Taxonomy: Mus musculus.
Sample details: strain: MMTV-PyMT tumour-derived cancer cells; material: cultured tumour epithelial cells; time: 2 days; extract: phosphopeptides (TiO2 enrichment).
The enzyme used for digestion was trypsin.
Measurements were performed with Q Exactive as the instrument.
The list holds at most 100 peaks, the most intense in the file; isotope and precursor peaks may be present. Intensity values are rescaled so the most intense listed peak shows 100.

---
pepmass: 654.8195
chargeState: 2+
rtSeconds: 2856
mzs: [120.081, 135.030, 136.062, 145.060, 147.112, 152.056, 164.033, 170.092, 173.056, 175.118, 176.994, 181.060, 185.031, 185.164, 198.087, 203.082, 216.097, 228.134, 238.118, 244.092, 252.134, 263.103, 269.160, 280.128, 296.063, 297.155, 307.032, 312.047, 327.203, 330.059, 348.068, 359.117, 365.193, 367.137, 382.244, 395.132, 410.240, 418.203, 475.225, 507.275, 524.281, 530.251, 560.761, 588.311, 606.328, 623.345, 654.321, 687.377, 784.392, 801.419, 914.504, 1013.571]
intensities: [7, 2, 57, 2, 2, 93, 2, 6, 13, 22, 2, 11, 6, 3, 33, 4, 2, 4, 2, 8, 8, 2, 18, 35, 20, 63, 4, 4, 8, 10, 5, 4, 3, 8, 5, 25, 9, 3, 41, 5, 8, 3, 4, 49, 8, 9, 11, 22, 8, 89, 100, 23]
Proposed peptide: S[Phospho]QVINVIGNER (near certain, 99%)
Mods: phosphorylation on S1 | Molecular formula: C51H90N17O21P | Precursor error: +0.7 ppm | Share of listed intensity explained: 62% | Bonds covered: 8 of 10 | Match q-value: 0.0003 | From protein: Dedicator of cytokinesis protein 1 (Dock1, Q8BUR4) | Species: Mus musculus | Measured neutral mass: 1307.624 Da | Order not shown by the fragments: S1-Q2, N9-E10
Peak assignments:
y1 175.118
b2-H3PO4 198.087
NE-CO internal 216.097
QV internal 228.134
NE internal 244.092
b2 296.063
b3-H3PO4 297.155
VIN internal 327.203
a3 367.137
b3 395.132
b4-H3PO4 410.240
y3 418.203
y4 475.225
b5-H3PO4 524.281
y5 588.311
b6-H3PO4 623.345
y6 687.377
y7-NH3 784.392
y7 801.419
y8 914.504
y9 1013.571